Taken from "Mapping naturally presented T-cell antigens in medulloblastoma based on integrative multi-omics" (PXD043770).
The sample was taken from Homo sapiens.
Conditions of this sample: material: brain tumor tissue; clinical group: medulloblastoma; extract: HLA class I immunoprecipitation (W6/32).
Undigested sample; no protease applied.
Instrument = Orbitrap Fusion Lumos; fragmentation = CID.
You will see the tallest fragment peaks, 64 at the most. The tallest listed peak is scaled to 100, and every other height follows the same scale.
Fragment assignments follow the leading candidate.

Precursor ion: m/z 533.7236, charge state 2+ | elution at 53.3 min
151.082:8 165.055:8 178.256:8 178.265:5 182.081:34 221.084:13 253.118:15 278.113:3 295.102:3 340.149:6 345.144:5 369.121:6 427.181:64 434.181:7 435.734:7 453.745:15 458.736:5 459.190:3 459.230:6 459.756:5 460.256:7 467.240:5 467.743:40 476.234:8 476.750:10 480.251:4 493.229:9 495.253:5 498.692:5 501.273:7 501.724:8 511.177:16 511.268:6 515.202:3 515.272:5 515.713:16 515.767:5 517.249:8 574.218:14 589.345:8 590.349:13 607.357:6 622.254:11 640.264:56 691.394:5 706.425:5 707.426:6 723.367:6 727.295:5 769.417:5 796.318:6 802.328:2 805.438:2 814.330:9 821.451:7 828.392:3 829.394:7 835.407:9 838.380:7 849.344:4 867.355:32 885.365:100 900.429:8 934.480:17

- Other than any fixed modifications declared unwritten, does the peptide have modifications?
  Yes, this peptide has oxidation on M5.

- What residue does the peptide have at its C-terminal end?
  Tyrosine, written Y.

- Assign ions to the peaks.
  182.081 -> y1 +Y | 253.118 -> y2 +A | 340.149 -> y3 +S | 427.181 -> y4 +S | 574.218 -> y5 +M(+15.99) | 802.328 -> y7 +DL | 493.229 -> b4 | 640.264 -> b5 +M(+15.99) | 727.295 -> b6 +S | 814.330 -> b7 +S | 885.365 -> b8 +A | 622.254 -> b5-H2O | 796.318 -> b7-H2O | 867.355 -> b8-H2O | 501.724 -> precursor-CH4SO^2

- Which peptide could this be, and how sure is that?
  TYDLM(+15.99)SSAY (99%)

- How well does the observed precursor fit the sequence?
  +0.2 ppm, based on a calculated m/z of 533.7235.

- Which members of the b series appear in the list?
  b4, b5, b6, b7 and b8.

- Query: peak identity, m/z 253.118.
  Peak m/z 253.118 -> y2: the last 2 residues (AY), charge 1+.